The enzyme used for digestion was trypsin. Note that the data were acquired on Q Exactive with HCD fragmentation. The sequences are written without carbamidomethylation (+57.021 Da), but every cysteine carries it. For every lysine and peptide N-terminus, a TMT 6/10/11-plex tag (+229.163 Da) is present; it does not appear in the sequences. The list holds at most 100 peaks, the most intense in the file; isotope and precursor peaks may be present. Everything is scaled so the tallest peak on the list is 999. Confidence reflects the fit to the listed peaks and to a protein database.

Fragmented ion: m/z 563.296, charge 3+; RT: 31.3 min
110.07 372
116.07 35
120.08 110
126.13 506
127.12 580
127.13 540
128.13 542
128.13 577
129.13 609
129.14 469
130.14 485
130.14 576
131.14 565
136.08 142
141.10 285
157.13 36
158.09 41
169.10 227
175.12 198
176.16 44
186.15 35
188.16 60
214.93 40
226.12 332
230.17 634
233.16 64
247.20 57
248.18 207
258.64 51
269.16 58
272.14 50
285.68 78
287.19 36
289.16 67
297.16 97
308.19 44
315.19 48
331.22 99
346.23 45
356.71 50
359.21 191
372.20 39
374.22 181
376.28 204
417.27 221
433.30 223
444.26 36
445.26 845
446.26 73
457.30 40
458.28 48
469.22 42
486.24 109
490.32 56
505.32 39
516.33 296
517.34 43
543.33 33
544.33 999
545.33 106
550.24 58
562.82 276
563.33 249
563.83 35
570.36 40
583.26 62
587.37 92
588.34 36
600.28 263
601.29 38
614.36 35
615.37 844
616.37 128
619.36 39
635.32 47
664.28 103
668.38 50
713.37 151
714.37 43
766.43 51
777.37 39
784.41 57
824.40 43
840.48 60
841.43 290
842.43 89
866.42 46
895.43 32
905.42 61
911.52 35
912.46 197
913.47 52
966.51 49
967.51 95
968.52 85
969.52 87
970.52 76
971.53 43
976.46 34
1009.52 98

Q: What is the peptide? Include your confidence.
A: GSAVAPAGALNNM[Oxidation]NR (prob. 0.99)

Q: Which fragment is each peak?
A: 126.13 (reporter ion); 127.12 (reporter ion); 127.13 (reporter ion); 128.13 (reporter ion); 128.13 (reporter ion); 129.13 (reporter ion); 129.14 (reporter ion); 130.14 (reporter ion); 130.14 (reporter ion); 131.14 (reporter ion); 158.09 (y1-NH3); 175.12 (y1); 226.12 (int PAG); 230.17 (cleaved tag); 272.14 (y2-NH3); 287.19 (b1); 289.16 (y2); 297.16 (int APAG); 346.23 (a2); 372.20 (y3-CH4SO); 374.22 (b2); 417.27 (a3); 445.26 (b3); 446.26 (b3 13C); 486.24 (y4-CH4SO); 516.33 (a4); 517.34 (a4 13C); 544.33 (b4); 545.33 (b4 13C); 550.24 (y4); 587.37 (a5); 600.28 (y5-CH4SO); 601.29 (y5-CH4SO 13C); 615.37 (b5); 616.37 (b5 13C); 664.28 (y5); 713.37 (y6-CH4SO); 714.37 (y6-CH4SO 13C); 777.37 (y6); 784.41 (y7-CH4SO); 840.48 (b8); 841.43 (y8-CH4SO); 842.43 (y8-CH4SO 13C); 905.42 (y8); 911.52 (b9); 912.46 (y9-CH4SO); 913.47 (y9-CH4SO 13C); 976.46 (y9); 1009.52 (y10-CH4SO)

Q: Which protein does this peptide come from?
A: Importin alpha re-exporter, putative (PF3D7_0932800, Q8I2I8), residues 501 to 515.

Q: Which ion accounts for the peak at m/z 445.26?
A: mz=445.26; ion=b3; description=the first 3 residues (GSA), charge 1+

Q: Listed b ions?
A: b1, b2, b3, b4, b5, b8 and b9.

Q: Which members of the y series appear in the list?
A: y1, y2, y4, y5, y6, y8 and y9.